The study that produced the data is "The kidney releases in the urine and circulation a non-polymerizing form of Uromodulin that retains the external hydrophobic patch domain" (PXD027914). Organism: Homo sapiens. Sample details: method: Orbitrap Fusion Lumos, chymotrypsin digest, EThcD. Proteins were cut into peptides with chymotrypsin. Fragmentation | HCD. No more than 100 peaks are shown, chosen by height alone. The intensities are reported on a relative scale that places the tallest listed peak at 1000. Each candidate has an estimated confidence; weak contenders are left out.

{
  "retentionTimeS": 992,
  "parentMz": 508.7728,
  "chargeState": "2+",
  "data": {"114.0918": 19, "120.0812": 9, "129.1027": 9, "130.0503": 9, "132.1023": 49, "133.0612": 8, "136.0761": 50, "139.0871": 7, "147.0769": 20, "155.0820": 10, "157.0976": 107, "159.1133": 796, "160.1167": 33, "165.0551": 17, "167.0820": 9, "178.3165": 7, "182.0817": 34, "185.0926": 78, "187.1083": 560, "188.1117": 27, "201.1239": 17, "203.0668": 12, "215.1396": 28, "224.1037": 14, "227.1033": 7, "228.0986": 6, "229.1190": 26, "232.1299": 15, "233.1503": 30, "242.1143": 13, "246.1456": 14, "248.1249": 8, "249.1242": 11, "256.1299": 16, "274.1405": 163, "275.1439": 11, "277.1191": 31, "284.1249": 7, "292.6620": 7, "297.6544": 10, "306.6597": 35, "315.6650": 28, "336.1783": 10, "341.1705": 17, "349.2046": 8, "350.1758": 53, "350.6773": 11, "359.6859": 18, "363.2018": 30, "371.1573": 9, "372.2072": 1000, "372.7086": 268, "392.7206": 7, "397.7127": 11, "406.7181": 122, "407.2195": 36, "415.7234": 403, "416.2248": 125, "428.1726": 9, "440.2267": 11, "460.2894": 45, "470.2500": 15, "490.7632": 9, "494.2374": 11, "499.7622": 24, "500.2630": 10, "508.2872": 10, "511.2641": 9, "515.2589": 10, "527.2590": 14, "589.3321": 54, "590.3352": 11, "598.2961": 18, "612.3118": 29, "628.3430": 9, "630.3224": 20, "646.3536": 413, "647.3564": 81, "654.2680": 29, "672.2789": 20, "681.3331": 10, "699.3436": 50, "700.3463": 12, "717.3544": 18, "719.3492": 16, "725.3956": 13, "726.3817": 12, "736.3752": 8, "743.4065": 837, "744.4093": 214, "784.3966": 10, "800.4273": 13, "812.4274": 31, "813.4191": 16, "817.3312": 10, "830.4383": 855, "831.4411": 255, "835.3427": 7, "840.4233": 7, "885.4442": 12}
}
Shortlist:
- SVSPGERATL	99%
Modifications: none
Precursor mass error: +1.2 ppm
Precursor neutral mass: 1015.531 Da
Assigned peaks: 372.2072 [y7++], 830.4383 [y8], 743.4065 [y7], 159.1133 [a2], 187.1083 [b2], 646.3536 [y6], 415.7234 [y8++], 372.7086 [y7++ isotope], 831.4411 [y8 isotope], 744.4093 [y7 isotope], 274.1405 [b3], 416.2248 [y8++ isotope], 406.7181 [y8-H2O++], 157.0976 [internal SP-CO], 647.3564 [y6 isotope], 185.0926 [internal SP], 589.3321 [y5], 132.1023 [y1], 460.2894 [y4], 407.2195 [y8-H2O++ isotope], 160.1167 [a2 isotope], 812.4274 [y8-H2O], 233.1503 [y2], 363.2018 [y7-H2O++], 612.3118 [internal PGERAT], 215.1396 [y2-H2O], 188.1117 [b2 isotope], 114.0918 [y1-H2O], 813.4191 [y8-NH3], 256.1299 [b3-H2O], 224.1037 [internal SPG-H2O], 246.1456 [a3], 725.3956 [y7-H2O], 242.1143 [internal SPG], 885.4442 [b9], 726.3817 [y7-NH3], 440.2267 [internal PGER], 590.3352 [y5 isotope], 275.1439 [b3 isotope], 155.0820 [internal PG], 784.3966 [b8], 628.3430 [y6-H2O], 511.2641 [internal PGERA], 167.0820 [internal SP-H2O], 371.1573 [internal SPGE], 284.1249 [internal PGE]